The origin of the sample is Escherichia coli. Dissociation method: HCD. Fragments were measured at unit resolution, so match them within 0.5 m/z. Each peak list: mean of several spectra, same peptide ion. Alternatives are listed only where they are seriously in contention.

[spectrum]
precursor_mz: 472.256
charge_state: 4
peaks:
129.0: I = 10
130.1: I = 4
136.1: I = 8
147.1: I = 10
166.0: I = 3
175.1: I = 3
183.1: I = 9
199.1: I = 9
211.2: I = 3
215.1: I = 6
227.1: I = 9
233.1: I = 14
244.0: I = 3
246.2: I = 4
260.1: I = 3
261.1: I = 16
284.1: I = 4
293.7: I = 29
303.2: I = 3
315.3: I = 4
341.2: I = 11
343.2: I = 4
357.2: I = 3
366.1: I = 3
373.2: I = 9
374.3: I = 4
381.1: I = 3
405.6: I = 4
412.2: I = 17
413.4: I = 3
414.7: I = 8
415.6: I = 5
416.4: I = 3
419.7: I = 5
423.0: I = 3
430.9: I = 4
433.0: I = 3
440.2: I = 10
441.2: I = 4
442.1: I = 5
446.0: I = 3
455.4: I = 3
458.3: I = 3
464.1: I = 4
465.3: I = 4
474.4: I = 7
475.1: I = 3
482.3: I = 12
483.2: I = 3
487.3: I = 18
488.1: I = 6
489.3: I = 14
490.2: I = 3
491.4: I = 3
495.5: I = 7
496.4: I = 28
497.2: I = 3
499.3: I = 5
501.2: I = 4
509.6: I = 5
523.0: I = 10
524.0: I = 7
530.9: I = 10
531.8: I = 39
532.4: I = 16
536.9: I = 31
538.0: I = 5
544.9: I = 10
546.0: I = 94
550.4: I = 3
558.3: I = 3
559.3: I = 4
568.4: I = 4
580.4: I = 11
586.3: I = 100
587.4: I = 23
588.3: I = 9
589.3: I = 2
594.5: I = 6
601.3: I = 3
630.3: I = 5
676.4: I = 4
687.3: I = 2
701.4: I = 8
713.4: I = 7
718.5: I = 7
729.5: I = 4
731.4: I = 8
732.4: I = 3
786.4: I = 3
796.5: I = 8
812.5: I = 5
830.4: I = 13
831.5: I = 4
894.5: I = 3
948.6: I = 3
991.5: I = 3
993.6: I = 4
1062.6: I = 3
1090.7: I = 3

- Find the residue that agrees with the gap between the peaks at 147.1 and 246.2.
  The distance between the peaks is 99.1, which fits the residue mass of valine (V), 99.1.

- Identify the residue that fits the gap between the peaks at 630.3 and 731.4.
  Difference 101.1, in line with threonine (T) (residue mass 101.0).

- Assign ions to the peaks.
  y(1) +K = 147.1 | y(2) +V = 246.2 | y(3) +G = 303.2 | y(5) +EG = 489.3 | y(6) +P = 586.3 | y(6)^2 = 293.7 | y(8) +PI = 796.5 | b(3) +RTD = 373.2 | b(4) +K = 501.2 | b(5) +E = 630.3 | b(6) +T = 731.4 | b(8) +PY = 991.5 | b(8)^2 = 496.4 | b(9) +V = 1090.7 | b(9)^2 = 546.0 | y(6)-18 = 568.4 | b(6)-18 = 713.4 | b(8)-18^2 = 487.3 | b(9)-18^2 = 536.9 | a(1) or y(1)-18 = 129.0 | imm. Y = 136.1 | y(5) 13C = 490.2 | y(6) 13C = 587.4 | b(6) 13C = 732.4

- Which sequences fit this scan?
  {"RTDKETPYVPIPEGGVK": "99%"}

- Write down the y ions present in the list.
  y1, y2, y3, y5, y6 and y8.

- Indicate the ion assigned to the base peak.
  It is y(6) at m/z 586.3: the last 6 residues (PEGGVK), charge 1+.